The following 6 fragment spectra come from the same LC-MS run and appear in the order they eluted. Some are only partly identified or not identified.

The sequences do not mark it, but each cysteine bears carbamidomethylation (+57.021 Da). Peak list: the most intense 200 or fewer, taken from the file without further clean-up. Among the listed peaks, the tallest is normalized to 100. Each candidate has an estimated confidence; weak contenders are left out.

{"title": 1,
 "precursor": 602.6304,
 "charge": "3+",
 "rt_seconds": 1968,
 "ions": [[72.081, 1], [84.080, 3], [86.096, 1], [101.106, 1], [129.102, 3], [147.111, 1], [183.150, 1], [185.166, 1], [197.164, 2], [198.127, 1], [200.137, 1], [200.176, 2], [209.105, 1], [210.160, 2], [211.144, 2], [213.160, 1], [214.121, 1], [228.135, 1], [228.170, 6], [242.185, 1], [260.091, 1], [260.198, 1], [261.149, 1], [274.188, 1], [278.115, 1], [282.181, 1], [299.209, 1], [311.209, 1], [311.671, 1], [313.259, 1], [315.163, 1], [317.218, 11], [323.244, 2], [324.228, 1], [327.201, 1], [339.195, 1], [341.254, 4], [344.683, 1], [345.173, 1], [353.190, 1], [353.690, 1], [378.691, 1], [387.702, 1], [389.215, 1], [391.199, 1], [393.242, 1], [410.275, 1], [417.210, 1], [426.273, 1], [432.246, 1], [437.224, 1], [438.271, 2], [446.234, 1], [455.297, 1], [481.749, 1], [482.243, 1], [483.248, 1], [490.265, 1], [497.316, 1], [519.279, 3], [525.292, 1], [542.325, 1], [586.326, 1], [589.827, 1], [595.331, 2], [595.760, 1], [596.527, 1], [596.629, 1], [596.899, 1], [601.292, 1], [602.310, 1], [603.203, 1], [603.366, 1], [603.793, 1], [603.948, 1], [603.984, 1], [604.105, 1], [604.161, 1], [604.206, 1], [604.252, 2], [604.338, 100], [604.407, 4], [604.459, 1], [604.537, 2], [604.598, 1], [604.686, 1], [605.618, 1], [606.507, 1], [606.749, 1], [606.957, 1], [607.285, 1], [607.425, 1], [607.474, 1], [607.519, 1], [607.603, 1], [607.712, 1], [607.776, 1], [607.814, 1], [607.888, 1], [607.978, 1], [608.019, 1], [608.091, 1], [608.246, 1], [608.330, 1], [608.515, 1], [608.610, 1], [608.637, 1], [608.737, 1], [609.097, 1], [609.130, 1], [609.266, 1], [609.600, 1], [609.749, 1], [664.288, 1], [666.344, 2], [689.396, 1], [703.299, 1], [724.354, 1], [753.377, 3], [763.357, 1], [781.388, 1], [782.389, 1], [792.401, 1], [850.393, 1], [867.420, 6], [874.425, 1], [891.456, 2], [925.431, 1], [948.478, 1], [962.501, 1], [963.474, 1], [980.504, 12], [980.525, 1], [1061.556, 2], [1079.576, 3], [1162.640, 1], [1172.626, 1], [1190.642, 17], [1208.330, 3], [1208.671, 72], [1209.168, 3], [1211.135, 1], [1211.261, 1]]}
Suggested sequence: HAALQTTSAGSGSFTDVR (possible)
Peak labels:
m/z 72.081: imm V
m/z 86.096: imm L/I
m/z 209.105: b2
m/z 261.149: b5 2+
m/z 274.188: y2
m/z 311.671: b6 2+
m/z 353.190: b7-H2O 2+
m/z 353.690: b7-H2O 2+ 13C
m/z 389.215: y3
m/z 391.199: y7 2+
m/z 490.265: y4
m/z 596.629: parent-H2O 3+
m/z 724.354: y6
m/z 781.388: y7
m/z 782.389: y7 13C
m/z 792.401: b8-H2O
m/z 850.393: y8-H2O
m/z 925.431: y9

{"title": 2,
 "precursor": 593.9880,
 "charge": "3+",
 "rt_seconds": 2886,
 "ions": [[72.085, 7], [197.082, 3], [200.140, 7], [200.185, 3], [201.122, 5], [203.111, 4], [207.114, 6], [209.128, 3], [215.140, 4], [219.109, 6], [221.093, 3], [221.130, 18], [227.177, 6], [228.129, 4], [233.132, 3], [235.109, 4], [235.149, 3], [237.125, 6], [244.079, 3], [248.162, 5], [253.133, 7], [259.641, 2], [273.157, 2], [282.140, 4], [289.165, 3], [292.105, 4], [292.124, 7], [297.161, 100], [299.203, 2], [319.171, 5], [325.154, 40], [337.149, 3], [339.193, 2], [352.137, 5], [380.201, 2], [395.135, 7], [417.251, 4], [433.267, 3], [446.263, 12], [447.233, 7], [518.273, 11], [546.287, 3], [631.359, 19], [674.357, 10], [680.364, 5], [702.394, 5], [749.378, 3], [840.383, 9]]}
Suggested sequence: RPYSVAIAGYALAQSGR (probable)
Molecular formula: C79H126N24O23 | Error: -0.3 ppm | Intensity explained: 15% | Species: Felis catus
Peak labels:
m/z 259.641: y5 2+
m/z 319.171: y3
m/z 447.233: y4
m/z 518.273: y5
m/z 631.359: y6
m/z 674.357: b6
m/z 702.394: y7

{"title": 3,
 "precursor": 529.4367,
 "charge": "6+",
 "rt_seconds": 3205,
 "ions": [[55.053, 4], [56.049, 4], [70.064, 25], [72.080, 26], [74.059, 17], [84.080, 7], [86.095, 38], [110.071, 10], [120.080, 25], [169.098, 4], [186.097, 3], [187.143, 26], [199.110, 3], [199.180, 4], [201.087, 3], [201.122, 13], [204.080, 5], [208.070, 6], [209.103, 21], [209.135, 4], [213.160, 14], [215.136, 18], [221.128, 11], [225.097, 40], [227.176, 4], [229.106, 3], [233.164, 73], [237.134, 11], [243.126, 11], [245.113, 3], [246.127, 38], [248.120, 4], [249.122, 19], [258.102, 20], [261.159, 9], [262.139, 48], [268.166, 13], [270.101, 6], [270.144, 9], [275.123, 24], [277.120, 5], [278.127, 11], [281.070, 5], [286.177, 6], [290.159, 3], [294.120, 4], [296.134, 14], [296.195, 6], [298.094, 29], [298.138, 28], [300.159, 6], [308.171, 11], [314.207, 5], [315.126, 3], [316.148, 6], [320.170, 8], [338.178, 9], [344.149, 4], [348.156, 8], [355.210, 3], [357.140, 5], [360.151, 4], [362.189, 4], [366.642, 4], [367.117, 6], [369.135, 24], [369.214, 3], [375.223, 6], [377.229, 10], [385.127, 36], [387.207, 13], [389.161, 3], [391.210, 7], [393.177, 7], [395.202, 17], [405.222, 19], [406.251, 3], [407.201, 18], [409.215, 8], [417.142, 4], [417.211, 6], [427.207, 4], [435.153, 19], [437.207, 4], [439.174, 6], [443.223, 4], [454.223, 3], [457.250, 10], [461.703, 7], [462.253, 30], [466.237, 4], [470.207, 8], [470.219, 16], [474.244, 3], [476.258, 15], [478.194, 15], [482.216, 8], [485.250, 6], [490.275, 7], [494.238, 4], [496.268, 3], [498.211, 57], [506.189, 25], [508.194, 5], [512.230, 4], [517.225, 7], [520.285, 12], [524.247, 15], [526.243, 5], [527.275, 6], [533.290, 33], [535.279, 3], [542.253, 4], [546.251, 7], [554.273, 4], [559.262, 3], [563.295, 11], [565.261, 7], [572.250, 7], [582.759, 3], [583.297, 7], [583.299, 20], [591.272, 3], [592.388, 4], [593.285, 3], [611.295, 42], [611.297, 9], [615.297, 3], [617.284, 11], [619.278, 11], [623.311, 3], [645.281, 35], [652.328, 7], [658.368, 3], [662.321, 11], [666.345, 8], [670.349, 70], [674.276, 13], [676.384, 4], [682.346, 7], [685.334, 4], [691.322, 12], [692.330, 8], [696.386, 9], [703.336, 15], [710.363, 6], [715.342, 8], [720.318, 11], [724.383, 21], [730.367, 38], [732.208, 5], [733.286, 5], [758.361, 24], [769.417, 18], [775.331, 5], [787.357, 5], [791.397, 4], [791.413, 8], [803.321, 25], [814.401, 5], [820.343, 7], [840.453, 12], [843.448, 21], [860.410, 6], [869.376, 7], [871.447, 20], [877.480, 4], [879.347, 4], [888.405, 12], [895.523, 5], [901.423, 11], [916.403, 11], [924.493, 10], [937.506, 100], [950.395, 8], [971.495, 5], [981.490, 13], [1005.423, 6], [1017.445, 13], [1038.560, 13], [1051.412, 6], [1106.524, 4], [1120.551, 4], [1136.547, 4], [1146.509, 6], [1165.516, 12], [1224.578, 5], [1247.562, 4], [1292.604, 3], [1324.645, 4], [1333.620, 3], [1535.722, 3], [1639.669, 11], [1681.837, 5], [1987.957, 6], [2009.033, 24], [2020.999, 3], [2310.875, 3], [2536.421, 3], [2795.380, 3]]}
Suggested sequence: FLSHCLLVTLACHHPAEFTPAVHASLDK (confident)
Molecular formula: C143H219N39O39S2 | Error: -0.9 ppm | Intensity explained: 48%
Peak labels:
m/z 70.064: imm P
m/z 72.080: imm V
m/z 74.059: y1 2+
m/z 84.080: imm K-NH3
m/z 86.095: imm L/I
m/z 110.071: imm H
m/z 120.080: imm F
m/z 233.164: a2
m/z 243.126: b4 2+
m/z 245.113: y2-NH3
m/z 261.159: b2
m/z 262.139: y2
m/z 268.166: PAV internal
m/z 270.144: TPA internal
m/z 286.177: TLA internal
m/z 296.134: HAS internal
m/z 296.195: LVT-H2O internal
m/z 298.138: PAE internal
m/z 308.171: AVH internal
m/z 314.207: LVT internal
m/z 316.148: SLD internal
m/z 320.170: LSH-H2O internal
m/z 338.178: LSH internal
m/z 348.156: AEF internal
m/z 367.117: SHC-H2O internal
m/z 369.135: ACH internal
m/z 369.214: TPAV internal
m/z 375.223: y3
m/z 385.127: SHC internal
m/z 387.207: CLL internal
m/z 395.202: VHAS internal
m/z 405.222: PAVH internal
m/z 409.215: HASL internal
m/z 417.211: FTPA internal
m/z 435.153: CHH internal
m/z 462.253: y4
m/z 476.258: PAVHA internal
m/z 482.216: LACH internal
m/z 485.250: b4
m/z 498.211: LSHC internal
m/z 506.189: ACHH internal
m/z 527.275: b9-H2O 2+
m/z 533.290: y5
m/z 546.251: PAEFT internal
m/z 617.284: a5
m/z 645.281: b5
m/z 670.349: y6
m/z 730.367: a6
m/z 758.361: b6
m/z 769.417: y7
m/z 840.453: y8
m/z 843.448: a7
m/z 871.447: b7
m/z 937.506: y9
m/z 1038.560: y10

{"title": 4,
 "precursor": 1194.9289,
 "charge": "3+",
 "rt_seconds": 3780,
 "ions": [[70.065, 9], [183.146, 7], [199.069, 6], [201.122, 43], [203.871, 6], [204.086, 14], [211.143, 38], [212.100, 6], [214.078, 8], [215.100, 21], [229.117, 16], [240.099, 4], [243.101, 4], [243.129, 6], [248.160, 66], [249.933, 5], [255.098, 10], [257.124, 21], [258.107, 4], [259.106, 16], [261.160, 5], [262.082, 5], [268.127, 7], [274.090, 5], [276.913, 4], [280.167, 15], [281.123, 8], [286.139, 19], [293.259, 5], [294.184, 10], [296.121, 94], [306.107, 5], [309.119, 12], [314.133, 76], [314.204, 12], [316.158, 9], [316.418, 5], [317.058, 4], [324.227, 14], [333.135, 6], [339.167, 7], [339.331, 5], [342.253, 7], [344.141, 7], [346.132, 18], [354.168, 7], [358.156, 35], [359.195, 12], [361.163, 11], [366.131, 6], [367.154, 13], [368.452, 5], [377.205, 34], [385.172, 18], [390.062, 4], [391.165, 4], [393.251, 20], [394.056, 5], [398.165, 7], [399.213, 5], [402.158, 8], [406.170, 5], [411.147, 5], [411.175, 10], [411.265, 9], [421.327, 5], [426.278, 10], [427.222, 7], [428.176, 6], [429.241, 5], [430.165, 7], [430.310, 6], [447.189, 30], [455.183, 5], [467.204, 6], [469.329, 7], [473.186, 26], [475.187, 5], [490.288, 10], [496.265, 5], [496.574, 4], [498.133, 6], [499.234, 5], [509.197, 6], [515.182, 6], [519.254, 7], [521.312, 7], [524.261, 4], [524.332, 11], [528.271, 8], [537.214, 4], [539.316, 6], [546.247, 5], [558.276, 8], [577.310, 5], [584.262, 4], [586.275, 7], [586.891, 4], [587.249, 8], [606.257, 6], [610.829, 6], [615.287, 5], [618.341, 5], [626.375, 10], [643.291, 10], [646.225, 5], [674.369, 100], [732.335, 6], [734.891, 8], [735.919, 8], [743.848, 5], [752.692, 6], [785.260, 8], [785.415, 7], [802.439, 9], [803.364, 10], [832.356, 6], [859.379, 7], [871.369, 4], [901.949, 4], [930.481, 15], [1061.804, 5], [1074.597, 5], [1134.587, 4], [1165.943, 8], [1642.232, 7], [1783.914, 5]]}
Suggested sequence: DLEDLGGMKPTVVTSSGNPSEPLLSQQQPSLETK (probable)
Molecular formula: C152H252N40O57S | Error: -3.4 ppm | Intensity explained: 47% | Species: Felis catus
Peak labels:
m/z 70.065: imm P
m/z 201.122: a2
m/z 229.117: b2
m/z 248.160: y2
m/z 286.139: DLG internal
m/z 296.121: PSE-H2O internal
m/z 314.133: PSE internal
m/z 314.204: LLS internal
m/z 324.227: PLL internal
m/z 346.132: SSGN internal
m/z 358.156: b3
m/z 359.195: y3-H2O
m/z 377.205: y3
m/z 428.176: NPSE internal
m/z 455.183: b4-H2O
m/z 473.186: b4
m/z 490.288: y4
m/z 539.316: PLLSQ internal
m/z 558.276: a5
m/z 577.310: y5
m/z 586.275: b5
m/z 643.291: b6
m/z 674.369: y6
m/z 734.891: y13 2+
m/z 785.415: y7-NH3
m/z 802.439: y7
m/z 930.481: y8

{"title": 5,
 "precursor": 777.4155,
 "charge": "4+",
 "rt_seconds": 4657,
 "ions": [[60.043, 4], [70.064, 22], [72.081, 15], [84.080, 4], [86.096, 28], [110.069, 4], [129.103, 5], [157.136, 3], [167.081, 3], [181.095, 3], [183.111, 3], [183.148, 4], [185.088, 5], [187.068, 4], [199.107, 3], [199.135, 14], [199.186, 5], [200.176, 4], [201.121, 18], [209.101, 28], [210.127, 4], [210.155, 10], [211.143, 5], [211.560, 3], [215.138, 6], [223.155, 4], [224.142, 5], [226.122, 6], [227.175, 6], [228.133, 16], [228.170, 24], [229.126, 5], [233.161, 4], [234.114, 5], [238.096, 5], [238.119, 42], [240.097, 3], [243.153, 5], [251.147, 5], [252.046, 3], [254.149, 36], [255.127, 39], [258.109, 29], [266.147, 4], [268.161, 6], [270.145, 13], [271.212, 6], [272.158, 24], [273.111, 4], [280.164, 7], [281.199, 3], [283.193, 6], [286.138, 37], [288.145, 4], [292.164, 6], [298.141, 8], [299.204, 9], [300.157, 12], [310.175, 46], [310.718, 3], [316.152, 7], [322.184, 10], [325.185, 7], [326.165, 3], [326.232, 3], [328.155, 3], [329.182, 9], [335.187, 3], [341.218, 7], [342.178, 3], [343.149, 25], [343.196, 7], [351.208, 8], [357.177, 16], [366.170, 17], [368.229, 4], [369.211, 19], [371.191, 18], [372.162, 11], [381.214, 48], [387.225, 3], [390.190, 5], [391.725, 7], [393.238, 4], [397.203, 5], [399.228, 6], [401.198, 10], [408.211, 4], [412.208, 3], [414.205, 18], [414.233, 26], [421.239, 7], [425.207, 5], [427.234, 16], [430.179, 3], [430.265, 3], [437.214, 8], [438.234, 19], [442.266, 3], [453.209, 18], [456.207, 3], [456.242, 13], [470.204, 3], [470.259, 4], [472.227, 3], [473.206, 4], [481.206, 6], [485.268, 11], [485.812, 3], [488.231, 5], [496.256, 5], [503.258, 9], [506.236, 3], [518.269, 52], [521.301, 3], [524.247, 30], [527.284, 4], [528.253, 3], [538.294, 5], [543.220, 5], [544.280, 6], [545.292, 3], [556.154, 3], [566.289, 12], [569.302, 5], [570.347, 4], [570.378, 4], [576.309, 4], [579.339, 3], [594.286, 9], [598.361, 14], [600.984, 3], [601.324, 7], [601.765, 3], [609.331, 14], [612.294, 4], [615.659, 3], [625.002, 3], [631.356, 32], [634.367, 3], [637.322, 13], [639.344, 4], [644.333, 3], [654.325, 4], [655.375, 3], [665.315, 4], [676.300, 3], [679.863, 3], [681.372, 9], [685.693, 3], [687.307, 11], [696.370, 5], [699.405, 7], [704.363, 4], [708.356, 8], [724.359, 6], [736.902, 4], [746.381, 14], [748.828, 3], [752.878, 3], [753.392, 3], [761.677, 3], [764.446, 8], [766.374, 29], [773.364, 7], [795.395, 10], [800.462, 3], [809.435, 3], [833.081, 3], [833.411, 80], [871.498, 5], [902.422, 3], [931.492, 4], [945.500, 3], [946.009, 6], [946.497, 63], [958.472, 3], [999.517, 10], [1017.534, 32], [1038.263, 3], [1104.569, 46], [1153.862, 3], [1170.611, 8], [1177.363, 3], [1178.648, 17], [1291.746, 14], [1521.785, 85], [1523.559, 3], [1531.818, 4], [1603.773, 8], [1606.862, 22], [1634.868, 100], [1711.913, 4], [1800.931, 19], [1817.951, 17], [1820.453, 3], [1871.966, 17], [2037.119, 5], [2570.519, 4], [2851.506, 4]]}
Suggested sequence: KVADALTTAVAHLDDLPSALSALSDLHAYK (confident)
Molecular formula: C138H224N36O45 | Error: -0.6 ppm | Intensity explained: 59% | Species: Canis lupus
Peak labels:
m/z 60.043: imm S
m/z 70.064: imm P
m/z 72.081: imm V
m/z 84.080: imm K-NH3
m/z 86.096: imm L/I
m/z 110.069: imm H
m/z 129.103: y1-H2O
m/z 183.111: LS-H2O internal
m/z 199.107: b4-NH3 2+
m/z 200.176: a2
m/z 201.121: LS internal
m/z 209.101: AH internal
m/z 211.143: b2-NH3
m/z 215.138: LT internal
m/z 223.155: HL-CO internal
m/z 228.170: b2
m/z 251.147: HL internal
m/z 254.149: TAV-H2O internal
m/z 258.109: ADA internal
m/z 271.212: a3
m/z 272.158: TAV internal
m/z 281.199: b3-H2O
m/z 286.138: VAD internal
m/z 292.164: y2-H2O
m/z 298.141: LSD-H2O internal
m/z 299.204: b3
m/z 310.175: y2
m/z 316.152: LSD internal
m/z 322.184: AHL internal
m/z 343.196: TAVA internal
m/z 357.177: VADA internal
m/z 369.211: LPSA internal
m/z 371.191: ADAL internal
m/z 372.162: HAY internal
m/z 381.214: y3
m/z 387.225: ALTT internal
m/z 391.725: b8-H2O 2+
m/z 397.203: b4-NH3
m/z 408.211: y7-H2O 2+
m/z 414.233: b4
m/z 437.214: AHLD internal
m/z 453.209: SDLH internal
m/z 456.242: PSALS internal
m/z 481.206: HLDD internal
m/z 485.268: b5
m/z 518.269: y4
m/z 521.301: b11 2+
m/z 527.284: PSALSA internal
m/z 544.280: y10-NH3 2+
m/z 598.361: b6
m/z 609.331: y11 2+
m/z 631.356: y5
m/z 699.405: b7
m/z 746.381: y6
m/z 752.878: b15-NH3 2+
m/z 809.435: b16-NH3 2+
m/z 833.411: y7
m/z 871.498: b9
m/z 945.500: b19 2+
m/z 946.009: b19 2+ 13C
m/z 946.497: y8
m/z 999.517: y9-H2O
m/z 1017.534: y9
m/z 1104.569: y10
m/z 1178.648: b12
m/z 1291.746: b13
m/z 1521.785: b15
m/z 1634.868: b16
m/z 1800.931: b18-H2O
m/z 1871.966: b19-H2O

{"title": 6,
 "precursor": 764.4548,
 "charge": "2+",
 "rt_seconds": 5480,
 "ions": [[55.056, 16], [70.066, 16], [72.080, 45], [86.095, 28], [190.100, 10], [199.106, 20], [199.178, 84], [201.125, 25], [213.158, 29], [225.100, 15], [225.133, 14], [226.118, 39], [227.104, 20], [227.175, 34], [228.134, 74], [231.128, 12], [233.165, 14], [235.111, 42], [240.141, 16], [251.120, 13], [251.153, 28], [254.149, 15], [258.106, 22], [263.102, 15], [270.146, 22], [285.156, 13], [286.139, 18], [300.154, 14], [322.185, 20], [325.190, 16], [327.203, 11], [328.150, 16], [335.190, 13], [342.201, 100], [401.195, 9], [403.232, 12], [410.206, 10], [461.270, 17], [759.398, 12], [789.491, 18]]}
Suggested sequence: LIDFLHLLQLFR (probable)
Molecular formula: C75H118N18O16 | Error: -1.5 ppm | Intensity explained: 29% | Species: Felis catus
Peak labels:
m/z 86.095: imm L/I
m/z 199.178: a2
m/z 227.175: b2
m/z 322.185: y2
m/z 342.201: b3
m/z 789.491: y6

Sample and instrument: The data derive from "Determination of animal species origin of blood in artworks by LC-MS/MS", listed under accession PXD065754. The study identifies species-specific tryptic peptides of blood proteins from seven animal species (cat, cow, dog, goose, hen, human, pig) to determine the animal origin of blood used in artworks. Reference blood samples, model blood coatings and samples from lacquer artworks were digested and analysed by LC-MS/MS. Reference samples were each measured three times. Sample details: extract: tryptic peptide digest. The sample was digested using trypsin. Instrument: timsTOF HT.